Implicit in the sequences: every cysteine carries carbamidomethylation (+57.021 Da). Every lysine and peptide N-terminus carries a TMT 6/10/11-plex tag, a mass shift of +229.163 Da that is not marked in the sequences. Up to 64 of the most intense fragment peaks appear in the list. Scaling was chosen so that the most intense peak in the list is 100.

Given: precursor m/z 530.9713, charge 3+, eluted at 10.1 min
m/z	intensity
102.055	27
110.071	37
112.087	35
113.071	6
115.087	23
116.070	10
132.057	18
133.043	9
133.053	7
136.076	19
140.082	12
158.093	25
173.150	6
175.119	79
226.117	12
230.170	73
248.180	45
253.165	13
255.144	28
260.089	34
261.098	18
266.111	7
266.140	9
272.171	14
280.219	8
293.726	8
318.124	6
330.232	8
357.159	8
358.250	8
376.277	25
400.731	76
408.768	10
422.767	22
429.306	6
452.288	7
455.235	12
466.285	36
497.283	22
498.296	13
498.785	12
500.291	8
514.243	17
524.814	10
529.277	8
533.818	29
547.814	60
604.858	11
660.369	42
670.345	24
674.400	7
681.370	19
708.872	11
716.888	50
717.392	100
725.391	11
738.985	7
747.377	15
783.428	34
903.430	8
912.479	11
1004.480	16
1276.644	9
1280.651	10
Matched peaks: 102.055 Imm-E, 112.087 Imm-R-NH3, 136.076 Imm-Y, 158.093 y1-NH3, 175.119 y1, 230.170 whole tag, 255.144 y2-NH3, 272.171 y2, 358.250 b2(2+), 422.767 b3(2+), 466.285 b4(2+), 497.283 y4, 547.814 b5(2+), 660.369 b7(2+), 747.377 y6, 1004.480 y8
Candidate: KQESYPQPR (almost certain, 99%)
PTMs: only the fixed ones | Elemental formula: C65[13C]8H117N17[15N]2O20 | Matched intensity: 38% | From protein: Coiled-coil domain containing 66 (CCDC66, A0A8V1A613) | Location: 206-214 | Organism: Gallus gallus

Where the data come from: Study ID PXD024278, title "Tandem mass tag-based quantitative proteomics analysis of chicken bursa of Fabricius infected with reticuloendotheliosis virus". Material from Gallus gallus was analysed. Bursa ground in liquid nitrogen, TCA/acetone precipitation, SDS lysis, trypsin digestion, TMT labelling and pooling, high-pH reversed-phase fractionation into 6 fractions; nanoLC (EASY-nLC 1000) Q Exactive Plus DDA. Conditions of this sample: strain: specific-pathogen-free chicken; material: bursa of Fabricius; fraction: 5. Cleavage enzyme: trypsin. The instrument was Q Exactive Plus, and the fragmentation method was HCD.